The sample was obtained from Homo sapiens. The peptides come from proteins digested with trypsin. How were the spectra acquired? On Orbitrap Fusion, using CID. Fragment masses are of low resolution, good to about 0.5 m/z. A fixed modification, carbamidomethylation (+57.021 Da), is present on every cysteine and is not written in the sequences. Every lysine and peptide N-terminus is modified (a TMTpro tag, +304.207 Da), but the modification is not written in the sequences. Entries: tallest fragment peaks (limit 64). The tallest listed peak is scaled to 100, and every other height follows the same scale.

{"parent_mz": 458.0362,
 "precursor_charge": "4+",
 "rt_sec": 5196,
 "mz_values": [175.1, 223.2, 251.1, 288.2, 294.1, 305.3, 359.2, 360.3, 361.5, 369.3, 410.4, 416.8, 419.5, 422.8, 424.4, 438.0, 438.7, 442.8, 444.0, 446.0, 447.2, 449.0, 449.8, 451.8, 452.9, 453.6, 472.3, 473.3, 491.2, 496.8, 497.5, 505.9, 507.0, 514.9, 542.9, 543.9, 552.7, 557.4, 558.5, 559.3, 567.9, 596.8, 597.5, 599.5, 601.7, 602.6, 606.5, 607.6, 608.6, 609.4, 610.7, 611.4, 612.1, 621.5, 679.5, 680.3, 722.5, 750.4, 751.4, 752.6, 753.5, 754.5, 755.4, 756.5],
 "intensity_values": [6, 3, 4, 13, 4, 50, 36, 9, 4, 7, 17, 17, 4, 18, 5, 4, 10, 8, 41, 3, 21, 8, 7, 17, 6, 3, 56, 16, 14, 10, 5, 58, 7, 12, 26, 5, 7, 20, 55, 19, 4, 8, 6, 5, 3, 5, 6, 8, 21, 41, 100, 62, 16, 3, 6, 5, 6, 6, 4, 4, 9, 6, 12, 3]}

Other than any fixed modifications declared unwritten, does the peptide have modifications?
Nope.

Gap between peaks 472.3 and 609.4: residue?
A difference of 137.1 is observed; it matches histidine (H), residue mass 137.1.

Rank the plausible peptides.
KGDTPLHIAIR - confident

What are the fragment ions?
175.1  y1
288.2  y2
305.3  y5²⁺
359.2  y3
360.3  y3 M+1
410.4  y7²⁺
451.8  y8-H2O²⁺
472.3  y4
473.3  y4 M+1
491.2  b8³⁺
505.9  b4²⁺
514.9  b9³⁺
609.4  y5
610.7  b6²⁺
679.5  b7²⁺
722.5  y6